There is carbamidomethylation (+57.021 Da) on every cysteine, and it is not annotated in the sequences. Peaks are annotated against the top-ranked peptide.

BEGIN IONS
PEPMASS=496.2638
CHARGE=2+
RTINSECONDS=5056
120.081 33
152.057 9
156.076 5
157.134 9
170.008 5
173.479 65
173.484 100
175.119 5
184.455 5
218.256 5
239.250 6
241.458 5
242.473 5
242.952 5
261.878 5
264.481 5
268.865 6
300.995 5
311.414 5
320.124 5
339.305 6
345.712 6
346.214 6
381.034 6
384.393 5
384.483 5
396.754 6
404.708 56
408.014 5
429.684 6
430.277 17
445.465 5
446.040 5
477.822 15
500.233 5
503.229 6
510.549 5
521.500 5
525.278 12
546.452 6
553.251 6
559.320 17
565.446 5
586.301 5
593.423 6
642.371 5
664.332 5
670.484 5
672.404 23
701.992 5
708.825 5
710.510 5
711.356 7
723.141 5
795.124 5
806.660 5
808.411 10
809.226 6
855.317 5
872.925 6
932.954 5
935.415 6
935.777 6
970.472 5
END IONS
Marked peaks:
120.081  imm(F)
175.119  y1
320.124  b3
430.277  y4
559.320  y5
672.404  y6
First choice: DGFLEGVVR (very high, 99%)
Precursor error: -0.4 ppm; Cleavages seen: 4 of 8; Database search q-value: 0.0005; Species: Chlamydomonas reinhardtii; Measured neutral mass: 990.513 Da; Residues the ladder does not order: D1-F3, G6-V8

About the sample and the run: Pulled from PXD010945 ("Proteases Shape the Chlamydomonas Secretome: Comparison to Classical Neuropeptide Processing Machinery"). The origin of the sample is Chlamydomonas reinhardtii. Recorded for this sample: material: soluble secretome of mating gametes; extract: SDS-PAGE gel slice, tryptic digest. Cleavage enzyme: trypsin. Precursors were fragmented using HCD; instrument: Orbitrap Fusion.